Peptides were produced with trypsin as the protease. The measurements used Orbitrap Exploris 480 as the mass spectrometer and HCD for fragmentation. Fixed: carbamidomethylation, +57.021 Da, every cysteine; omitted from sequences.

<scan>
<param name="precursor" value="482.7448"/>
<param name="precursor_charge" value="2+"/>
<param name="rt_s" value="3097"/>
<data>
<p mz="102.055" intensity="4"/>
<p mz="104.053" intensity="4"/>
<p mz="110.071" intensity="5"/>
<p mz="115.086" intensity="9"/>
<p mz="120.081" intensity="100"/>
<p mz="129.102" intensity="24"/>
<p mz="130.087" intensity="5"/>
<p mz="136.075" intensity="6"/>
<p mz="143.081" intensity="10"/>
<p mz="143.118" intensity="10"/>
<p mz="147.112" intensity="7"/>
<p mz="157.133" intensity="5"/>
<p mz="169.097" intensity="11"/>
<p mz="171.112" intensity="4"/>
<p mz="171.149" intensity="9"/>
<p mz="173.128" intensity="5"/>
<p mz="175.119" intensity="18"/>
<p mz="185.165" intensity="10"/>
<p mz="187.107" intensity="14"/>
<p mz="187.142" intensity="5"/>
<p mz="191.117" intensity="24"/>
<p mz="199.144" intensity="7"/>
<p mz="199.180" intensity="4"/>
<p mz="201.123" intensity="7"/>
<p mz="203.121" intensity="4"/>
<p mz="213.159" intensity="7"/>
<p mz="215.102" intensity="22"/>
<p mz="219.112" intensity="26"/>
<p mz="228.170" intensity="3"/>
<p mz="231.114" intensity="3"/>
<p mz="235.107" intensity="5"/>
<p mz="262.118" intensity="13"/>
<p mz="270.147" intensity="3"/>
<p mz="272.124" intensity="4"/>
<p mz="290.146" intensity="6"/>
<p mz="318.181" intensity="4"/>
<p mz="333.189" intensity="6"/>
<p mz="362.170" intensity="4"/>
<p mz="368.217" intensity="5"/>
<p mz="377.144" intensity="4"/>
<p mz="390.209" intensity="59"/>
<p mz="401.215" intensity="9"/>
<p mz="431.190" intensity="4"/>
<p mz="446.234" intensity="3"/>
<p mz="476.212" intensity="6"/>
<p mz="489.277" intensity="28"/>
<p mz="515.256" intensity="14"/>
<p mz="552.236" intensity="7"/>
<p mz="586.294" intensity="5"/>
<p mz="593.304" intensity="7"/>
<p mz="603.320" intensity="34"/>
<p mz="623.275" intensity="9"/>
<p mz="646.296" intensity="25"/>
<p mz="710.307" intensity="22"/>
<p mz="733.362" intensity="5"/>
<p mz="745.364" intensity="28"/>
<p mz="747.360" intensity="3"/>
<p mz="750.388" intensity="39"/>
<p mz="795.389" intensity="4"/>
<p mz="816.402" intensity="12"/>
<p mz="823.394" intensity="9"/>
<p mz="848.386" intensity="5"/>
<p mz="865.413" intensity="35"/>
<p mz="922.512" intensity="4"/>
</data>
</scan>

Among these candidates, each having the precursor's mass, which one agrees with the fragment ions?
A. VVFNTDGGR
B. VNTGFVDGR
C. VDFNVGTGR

Candidate C, VDFNVGTGR. Ion types: b and y; matched: 4 for A, 5 for B and 10 for C.

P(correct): 0.99
Fragment matches:
120.081 imm F
390.209 y(4)
750.388 y(7)
865.413 y(8)
603.320 y(6)
489.277 y(5)
215.102 b(2)
175.119 y(1)
187.107 a(2)
262.118 internal-FN
476.212 b(4)
333.189 y(3)
586.294 y(6)-NH3
848.386 y(8)-NH3
362.170 b(3)
377.144 internal-DFN
Probably mixed in: FAVMNPER [z=2] - b(2) 219.112, b(3) 318.181, y(3) 401.215, y(4) 515.256, y(5) 646.296, y(6) 745.364, y(7) 816.402